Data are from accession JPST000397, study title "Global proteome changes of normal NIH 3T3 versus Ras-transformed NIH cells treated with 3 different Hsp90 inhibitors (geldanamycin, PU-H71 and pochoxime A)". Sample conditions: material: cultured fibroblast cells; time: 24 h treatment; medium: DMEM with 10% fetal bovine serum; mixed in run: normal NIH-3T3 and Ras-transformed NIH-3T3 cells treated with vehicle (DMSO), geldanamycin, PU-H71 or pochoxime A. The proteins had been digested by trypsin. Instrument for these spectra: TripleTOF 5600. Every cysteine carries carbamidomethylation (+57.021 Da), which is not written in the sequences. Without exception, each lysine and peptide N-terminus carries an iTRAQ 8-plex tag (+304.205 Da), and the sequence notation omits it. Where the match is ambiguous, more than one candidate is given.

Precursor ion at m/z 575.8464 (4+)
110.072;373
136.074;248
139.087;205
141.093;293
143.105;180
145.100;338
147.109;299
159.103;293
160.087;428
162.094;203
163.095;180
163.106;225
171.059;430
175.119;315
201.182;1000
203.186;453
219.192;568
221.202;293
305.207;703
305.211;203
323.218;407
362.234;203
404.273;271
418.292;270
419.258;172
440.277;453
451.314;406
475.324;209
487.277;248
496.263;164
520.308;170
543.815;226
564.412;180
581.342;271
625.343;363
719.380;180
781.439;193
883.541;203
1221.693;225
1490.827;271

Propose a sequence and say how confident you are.
* GTRPEQLYIQVFLK	0.99

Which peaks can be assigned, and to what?
136.074 = immonium Y, 305.211 = cleaved tag, 362.234 = b1, 451.314 = y1, 487.277 = b6++, 543.815 = b7++, 564.412 = y2, 625.343 = b8++, 1490.827 = b10

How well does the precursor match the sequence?
The theoretical value, m/z 575.8451, yields a relative error of +2.2 ppm.

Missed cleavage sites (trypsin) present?
None.